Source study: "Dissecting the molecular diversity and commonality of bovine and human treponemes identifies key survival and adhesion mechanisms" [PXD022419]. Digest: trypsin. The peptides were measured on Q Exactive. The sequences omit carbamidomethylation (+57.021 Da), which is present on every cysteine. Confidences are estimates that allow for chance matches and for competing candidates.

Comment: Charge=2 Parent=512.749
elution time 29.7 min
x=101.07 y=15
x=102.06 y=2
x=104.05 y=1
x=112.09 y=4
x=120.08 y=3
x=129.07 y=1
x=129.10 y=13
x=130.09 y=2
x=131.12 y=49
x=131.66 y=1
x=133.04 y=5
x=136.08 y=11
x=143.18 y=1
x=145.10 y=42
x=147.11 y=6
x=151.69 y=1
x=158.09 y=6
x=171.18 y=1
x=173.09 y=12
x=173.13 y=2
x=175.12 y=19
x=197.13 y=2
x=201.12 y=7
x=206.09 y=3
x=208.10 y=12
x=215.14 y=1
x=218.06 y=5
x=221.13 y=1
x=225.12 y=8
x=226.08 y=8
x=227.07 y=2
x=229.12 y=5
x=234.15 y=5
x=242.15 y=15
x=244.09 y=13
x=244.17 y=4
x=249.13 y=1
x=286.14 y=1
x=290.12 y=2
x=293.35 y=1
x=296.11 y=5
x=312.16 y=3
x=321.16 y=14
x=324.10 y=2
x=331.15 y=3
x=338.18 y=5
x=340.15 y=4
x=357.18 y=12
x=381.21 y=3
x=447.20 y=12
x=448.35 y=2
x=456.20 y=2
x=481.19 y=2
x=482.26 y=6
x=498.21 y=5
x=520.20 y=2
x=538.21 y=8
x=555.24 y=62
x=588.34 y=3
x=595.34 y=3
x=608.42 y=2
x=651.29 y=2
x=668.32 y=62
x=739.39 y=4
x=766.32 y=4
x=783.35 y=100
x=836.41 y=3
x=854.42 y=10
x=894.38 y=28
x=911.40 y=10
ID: LQDIGCYR 0.99
Modifications: only the fixed ones; Chemical formula: C43H69N13O14S; Theoretical neutral mass: 1023.4808 Da; Share of listed intensity explained: 67%; Cleavages seen: 7 of 7; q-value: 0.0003; Protein match: Small ribosomal subunit protein uS13 (rpsM, S5ZXB3); Residues whose order the peaks leave open: none
Peak assignments:
783.35,y6
668.32,y5
555.24,y4
894.38,y7-NH3
175.12,y1
101.07,Q immonium
242.15,b2
321.16,y2-NH3
244.09,int. QD
357.18,b3
447.20,y7-H2O^2
136.08,Y immonium
911.40,y7
225.12,b2-NH3
538.21,y4-NH3
201.12,int. DI-CO
158.09,y1-NH3
229.12,int. DI
338.18,y2
498.21,y3
133.04,C(cam) immonium
218.06,int. GC
296.11,int. CY-CO
112.09,R-NH3 immonium
766.32,y6-NH3
340.15,b3-NH3
331.15,int. IGC
481.19,y3-NH3
456.20,y7^2
651.29,y5-NH3
324.10,int. CY
286.14,int. DIG